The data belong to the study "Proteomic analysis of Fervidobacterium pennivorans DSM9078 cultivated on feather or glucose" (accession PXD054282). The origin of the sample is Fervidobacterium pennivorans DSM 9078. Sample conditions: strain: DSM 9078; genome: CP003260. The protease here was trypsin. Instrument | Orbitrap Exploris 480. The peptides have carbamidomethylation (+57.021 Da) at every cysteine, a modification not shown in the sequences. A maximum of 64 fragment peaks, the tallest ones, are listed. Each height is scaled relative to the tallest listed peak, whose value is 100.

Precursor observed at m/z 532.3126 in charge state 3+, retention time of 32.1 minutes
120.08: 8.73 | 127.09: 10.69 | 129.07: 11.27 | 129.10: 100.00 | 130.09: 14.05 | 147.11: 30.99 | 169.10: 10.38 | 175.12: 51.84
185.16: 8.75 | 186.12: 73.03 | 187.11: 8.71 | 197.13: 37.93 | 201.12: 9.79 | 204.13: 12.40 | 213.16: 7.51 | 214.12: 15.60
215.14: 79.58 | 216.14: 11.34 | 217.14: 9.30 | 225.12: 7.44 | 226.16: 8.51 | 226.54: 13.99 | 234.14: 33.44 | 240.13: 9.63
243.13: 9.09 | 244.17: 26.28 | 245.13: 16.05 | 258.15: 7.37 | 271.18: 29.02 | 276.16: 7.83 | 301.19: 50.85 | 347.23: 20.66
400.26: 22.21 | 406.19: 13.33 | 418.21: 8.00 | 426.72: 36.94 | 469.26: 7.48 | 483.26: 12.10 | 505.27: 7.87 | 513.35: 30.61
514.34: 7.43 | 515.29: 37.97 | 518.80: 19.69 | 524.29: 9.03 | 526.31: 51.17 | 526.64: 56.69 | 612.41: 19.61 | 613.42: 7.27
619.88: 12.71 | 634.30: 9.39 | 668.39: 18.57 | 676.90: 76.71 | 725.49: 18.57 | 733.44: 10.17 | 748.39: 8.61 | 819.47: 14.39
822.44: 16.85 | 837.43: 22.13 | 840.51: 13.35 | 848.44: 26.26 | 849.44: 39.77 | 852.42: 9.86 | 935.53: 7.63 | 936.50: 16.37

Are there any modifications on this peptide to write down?
No, nothing to report.

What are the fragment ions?
y_1 = 147.11; y_2 = 244.17; y_3 = 301.19; y_4 = 400.26; y_6 = 612.41; y_7 = 725.49; y_8 = 840.51; y_11(2+) = 619.88; y_12(2+) = 676.90; y_13(2+) = 733.44; b_2 = 243.13; y_1-18 = 129.10; y_1-17 = 130.09; y_2-18 = 226.16; y_12-17(2+) = 668.39; b_2-18 = 225.12; b_7-18 = 852.42; b_7-18(2+) = 426.72; b_8-18(2+) = 483.26; a_2 = 215.14; precursor-18(3+) = 526.31; int. LV-28 = 185.16; int. LV = 213.16; precursor-18(3+) iso1 = 526.64

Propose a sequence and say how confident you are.
#1 EINNRKDLVLVGPK (0.99)

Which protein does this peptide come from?
Protein translocase subunit SecD (secD, H9UE72), residues 169 to 182.

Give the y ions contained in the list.
y1, y2, y3, y4, y6, y7, y8, y11, y12 and y13.

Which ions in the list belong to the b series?
b2.